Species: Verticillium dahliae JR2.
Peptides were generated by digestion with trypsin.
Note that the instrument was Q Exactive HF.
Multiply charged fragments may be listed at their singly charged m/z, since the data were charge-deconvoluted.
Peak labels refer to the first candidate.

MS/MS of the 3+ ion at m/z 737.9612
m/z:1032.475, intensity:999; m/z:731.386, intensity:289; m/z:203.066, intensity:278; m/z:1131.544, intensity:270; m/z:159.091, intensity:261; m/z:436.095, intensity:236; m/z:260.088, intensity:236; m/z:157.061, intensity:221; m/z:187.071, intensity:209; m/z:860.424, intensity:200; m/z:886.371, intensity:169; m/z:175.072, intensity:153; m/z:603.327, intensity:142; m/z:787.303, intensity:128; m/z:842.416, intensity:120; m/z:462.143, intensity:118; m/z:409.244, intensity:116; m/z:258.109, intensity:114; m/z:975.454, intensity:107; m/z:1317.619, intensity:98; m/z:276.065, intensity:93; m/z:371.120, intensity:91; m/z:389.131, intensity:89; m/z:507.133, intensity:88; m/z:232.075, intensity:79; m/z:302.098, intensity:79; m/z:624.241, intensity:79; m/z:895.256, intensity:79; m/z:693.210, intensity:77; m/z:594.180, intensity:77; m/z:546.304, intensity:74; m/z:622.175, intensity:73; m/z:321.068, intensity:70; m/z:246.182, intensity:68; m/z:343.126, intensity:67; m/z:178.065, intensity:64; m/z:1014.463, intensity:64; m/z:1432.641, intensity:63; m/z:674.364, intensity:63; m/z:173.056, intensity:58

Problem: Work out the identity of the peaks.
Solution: 159.09 [immonium W], 173.06 [int(DG)], 175.07 [a2], 187.07 [int(GE)], 203.07 [b2], 232.08 [int(AC[Carbamidomethyl])], 246.18 [y2], 258.11 [int(GEA)], 260.09 [b3], 276.07 [int(C[Carbamidomethyl]D)], 302.10 [int(DGE)], 321.07 [int(C[Carbamidomethyl]C[Carbamidomethyl])], 371.12 [b4-H2O], 389.13 [b4], 409.24 [y3], 436.10 [int(C[Carbamidomethyl]C[Carbamidomethyl]D)], 462.14 [int(C[Carbamidomethyl]DW)], 507.13 [int(AC[Carbamidomethyl]C[Carbamidomethyl]D)], 546.30 [y4], 603.33 [y5], 622.18 [int(C[Carbamidomethyl]C[Carbamidomethyl]DW)], 674.36 [y6], 731.39 [y7], 842.42 [y8-H2O], 860.42 [y8], 895.26 [b8], 975.45 [y9], 1014.46 [y10-H2O], 1032.48 [y10], 1131.54 [y11], 1317.62 [y12], 1432.64 [y13]

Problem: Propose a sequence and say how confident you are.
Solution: SDGEAC[Carbamidomethyl]C[Carbamidomethyl]DWVGDEGAGHYVK
P(correct): 99%

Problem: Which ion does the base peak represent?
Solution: Assignment for m/z 1032.475: y10, i.e. the last 10 residues (GDEGAGHYVK), charge 1+.

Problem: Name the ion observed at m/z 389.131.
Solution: m/z 389.131 corresponds to b4, i.e. the first 4 residues (SDGE), charge 1+.